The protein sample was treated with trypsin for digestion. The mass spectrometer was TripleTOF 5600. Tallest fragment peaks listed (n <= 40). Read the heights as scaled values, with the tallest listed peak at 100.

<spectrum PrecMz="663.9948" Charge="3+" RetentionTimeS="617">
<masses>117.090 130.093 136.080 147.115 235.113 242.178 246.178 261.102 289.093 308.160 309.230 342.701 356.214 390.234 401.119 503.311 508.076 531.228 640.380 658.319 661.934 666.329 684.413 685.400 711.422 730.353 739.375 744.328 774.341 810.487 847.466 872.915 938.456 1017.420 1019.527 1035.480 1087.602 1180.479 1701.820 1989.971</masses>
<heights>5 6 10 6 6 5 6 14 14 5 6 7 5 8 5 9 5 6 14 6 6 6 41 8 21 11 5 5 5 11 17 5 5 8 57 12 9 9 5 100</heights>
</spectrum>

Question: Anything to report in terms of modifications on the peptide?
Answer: Yes, propionamide on C2.

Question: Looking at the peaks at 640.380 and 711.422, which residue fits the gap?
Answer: Gap of 71.042 observed, consistent with residue mass 71.037 for alanine (A).

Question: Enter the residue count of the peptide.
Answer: Number of residues: 18.

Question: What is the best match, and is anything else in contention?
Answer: NC[Propionamide]ELKDEGGYVAHIGSVK [99%]

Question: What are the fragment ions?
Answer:
y1 147.115
y2 246.178
y4 390.234
y5 503.311
y6 640.380
y7 711.422
y7^2+ 356.214
y8 810.487
y11 1087.602
y13^2+ 666.329
y17^2+ 938.456
b2 289.093
b4 531.228
b6 774.341
b9 1017.420
b10 1180.479
b13^2+ 744.328
b16^2+ 872.915
b3-NH3 401.119
a2 261.102
precursor-NH3^3+ 658.319
precursor 1989.971

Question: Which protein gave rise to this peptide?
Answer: Titin (A0A8P4FY84), residues 5344 to 5361.

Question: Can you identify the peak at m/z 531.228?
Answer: The peak at m/z 531.228 is the ion b4, which here means the first 4 residues (NCEL), charge 1+.

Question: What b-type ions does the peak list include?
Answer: b2, b4, b6, b9, b10, b13 and b16.